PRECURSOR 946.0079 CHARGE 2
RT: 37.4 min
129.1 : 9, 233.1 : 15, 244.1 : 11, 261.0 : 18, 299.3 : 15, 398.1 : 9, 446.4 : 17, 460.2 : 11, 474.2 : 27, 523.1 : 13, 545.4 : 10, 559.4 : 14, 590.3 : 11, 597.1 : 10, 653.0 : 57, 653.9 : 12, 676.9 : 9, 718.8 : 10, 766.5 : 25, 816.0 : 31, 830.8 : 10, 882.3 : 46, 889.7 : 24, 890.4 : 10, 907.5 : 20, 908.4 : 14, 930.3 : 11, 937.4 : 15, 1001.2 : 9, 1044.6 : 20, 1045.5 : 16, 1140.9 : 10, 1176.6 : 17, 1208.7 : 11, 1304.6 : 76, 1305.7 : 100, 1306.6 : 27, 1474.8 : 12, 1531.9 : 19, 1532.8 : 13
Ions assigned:
y1-H2O 129.1
a2 233.1
b2 261.0
a5 446.4
b5 474.2
y9++ 523.1
a6 559.4
y5 590.3
y11++ 653.0
y14++ 766.5
y15++ 816.0
y16++ 889.7
y8-NH3 890.4
y8 907.5
y8 iso1 908.4
y9 1044.6
y9 iso1 1045.5
y11 1304.6
y13 1474.8
y14 1531.9
y14 iso1 1532.8
Rank 1: IFVGGLPYHTTDSSLRK
Conf.: near certain, 99%
Precursor error: +0.7 ppm; Share of listed intensity explained: 57%; Backbone bonds with an ion: 9 of 16; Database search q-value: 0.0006; Stretches of unproven order: P7-Y8, T10-D12, S13-K17

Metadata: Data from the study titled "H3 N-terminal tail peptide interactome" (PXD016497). Source organism: Xenopus laevis. Sample details: material: egg extract; extract: biotinylated H3.3 N-terminal tail peptide pull-down, streptavidin beads. Digest: trypsin. Instrument = Orbitrap Fusion; fragmentation = HCD. The fragment scans are low resolution (about ±0.5 m/z).